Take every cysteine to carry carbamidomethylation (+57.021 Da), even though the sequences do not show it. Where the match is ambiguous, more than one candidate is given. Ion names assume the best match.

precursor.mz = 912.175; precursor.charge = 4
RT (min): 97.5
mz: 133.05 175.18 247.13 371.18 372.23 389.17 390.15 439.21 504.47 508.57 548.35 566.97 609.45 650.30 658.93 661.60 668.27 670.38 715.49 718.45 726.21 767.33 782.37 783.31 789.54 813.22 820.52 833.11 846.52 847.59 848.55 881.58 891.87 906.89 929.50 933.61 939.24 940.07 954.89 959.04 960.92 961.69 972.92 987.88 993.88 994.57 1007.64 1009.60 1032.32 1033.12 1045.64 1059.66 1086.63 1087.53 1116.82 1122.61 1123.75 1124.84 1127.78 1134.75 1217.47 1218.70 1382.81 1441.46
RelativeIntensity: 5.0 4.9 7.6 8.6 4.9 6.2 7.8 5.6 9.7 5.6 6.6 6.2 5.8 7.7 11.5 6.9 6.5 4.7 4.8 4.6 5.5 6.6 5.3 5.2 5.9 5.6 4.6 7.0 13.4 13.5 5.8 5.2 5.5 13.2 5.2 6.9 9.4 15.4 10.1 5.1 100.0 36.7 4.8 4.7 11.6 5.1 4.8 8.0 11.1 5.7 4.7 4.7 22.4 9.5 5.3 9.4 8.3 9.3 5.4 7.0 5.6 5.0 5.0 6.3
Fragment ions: 175.18 (y1); 504.47 (y9++); 548.35 (y5); 650.30 (b6-H2O); 661.60 (y6); 668.27 (b6); 767.33 (b7); 789.54 (y7); 846.52 (b8-H2O); 954.89 (y26-H2O+++ or y26-NH3+++); 960.92 (y17++ or y26+++); 993.88 (y27+++); 1007.64 (y9); 1086.63 (y29+++); 1122.61 (y10); 1123.75 (y10 isotope); 1127.78 (y20++)
Peptide call: N[Deamidated]GGCYDVPGIDDKADFEEVLQSLDAM[Oxidation]QITGSKR
ID confidence: more likely than not
Not ruled out: nothing close
Precursor neutral mass: 3644.671 Da

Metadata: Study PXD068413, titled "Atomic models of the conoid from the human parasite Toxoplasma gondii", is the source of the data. Species: Toxoplasma gondii. Protease used: trypsin. The peptides were measured on Orbitrap Eclipse. Expect fragment mass errors of up to 0.5 m/z.